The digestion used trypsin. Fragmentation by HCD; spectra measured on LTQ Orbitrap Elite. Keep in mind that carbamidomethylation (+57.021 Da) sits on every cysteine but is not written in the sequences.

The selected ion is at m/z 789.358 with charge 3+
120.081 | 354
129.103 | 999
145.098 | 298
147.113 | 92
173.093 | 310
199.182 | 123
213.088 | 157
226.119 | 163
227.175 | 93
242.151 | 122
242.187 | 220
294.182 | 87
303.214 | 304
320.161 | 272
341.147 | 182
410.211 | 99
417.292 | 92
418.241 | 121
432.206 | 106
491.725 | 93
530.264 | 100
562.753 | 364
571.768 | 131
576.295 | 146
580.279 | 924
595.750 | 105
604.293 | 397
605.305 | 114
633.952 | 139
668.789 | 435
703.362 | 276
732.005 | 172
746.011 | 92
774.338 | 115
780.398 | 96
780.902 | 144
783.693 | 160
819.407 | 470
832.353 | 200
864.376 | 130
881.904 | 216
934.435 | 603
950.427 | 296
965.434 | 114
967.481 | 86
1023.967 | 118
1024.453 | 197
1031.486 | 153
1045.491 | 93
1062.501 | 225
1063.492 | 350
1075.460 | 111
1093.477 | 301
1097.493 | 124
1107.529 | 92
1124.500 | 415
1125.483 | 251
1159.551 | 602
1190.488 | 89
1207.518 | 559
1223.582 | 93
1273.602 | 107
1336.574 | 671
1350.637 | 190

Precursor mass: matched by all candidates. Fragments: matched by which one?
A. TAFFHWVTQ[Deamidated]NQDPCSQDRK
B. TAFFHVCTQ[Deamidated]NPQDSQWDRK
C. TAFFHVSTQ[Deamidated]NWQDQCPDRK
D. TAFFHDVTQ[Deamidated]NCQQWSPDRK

Candidate B: TAFFHVCTQ[Deamidated]NPQDSQWDRK. Matches (b and y ions) = 10 for A, 23 for B, 12 for C and 10 for D.

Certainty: very likely, 95%
Fragment matches: imm F (120.08), y_1-H2O (129.10), a_2 (145.10), y_1 (147.11), b_2 (173.09), int PQ (226.12), y_2 (303.21), b_3 (320.16), int Q[Deamidated]NP (341.15), y_6^2 (410.21), y_3 (418.24), b_7^2 (432.21), y_9-NH3^2 (571.77), a_5 (576.30), y_9^2 (580.28), b_10-NH3^2 (595.75), b_5 (604.29), b_6 (703.36), b_13^2 (774.34), precursor-NH3^3 (783.69), y_6 (819.41), y_13^2 (832.35), y_14^2 (881.90), y_7 (934.44), y_15^2 (950.43), y_16^2 (1023.97), y_8 (1062.50), b_9-H2O (1075.46), b_9 (1093.48), y_17^2 (1097.49), y_18-NH3^2 (1124.50), y_9 (1159.55), b_10-NH3 (1190.49), b_10 (1207.52), y_10 (1273.60)